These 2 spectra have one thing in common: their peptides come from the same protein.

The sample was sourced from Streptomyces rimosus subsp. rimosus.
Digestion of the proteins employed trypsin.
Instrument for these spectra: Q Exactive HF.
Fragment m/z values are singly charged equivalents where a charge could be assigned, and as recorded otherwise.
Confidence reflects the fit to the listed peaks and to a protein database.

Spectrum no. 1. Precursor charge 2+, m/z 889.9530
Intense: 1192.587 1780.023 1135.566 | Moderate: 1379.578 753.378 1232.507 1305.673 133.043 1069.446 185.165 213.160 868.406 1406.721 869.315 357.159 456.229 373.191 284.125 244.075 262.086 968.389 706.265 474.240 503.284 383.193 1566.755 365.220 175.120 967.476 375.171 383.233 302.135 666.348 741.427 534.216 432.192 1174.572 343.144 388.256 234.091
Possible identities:
#1 IVC(+57.02)TLGPAVDSYDQLK (prob. 99%)
What each peak is:
immonium C(cam)	133.043
a2	185.165
b2	213.160
internal-C(+57.02)T-CO	234.091
internal-C(+57.02)T-H2O	244.075
internal-C(+57.02)T	262.086
internal-VDS-H2O	284.125
internal-VDS	302.135
internal-C(+57.02)TL-H2O	357.159
b3	373.191
internal-C(+57.02)TL	375.171
internal-PAVD	383.193
y3	388.256
internal-C(+57.02)TLG	432.192
b4-H2O	456.229
b4	474.240
y4	503.284
y5	666.348
y6	753.378
y7	868.406
y8	967.476
y10	1135.566
y11-H2O	1174.572
y11	1192.587
y12	1305.673
y13	1406.721
y14	1566.755

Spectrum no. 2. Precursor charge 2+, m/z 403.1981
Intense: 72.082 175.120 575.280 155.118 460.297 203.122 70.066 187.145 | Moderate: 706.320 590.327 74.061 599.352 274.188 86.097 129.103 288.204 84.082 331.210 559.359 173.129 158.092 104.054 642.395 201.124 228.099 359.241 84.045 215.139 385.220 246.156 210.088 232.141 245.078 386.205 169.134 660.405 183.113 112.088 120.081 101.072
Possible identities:
#1 VMDEVGR (prob. 98%)
What each peak is:
immonium V	72.082
immonium E-H2O	84.045
immonium M	104.054
immonium R-NH3	112.088
y1-NH3	158.092
y1	175.120
a2	203.122
y2	232.141
internal-DE	245.078
y3	331.210
y5	575.280
y6	706.320

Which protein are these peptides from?
Pyruvate kinase (pyk1, A0ABY3YYB1).

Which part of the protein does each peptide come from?
IVCTLGPAVDSYDQLK (6-21), VMDEVGR (204-210).

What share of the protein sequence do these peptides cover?
The sequence coverage is 23 of 475 residues, equal to 5%.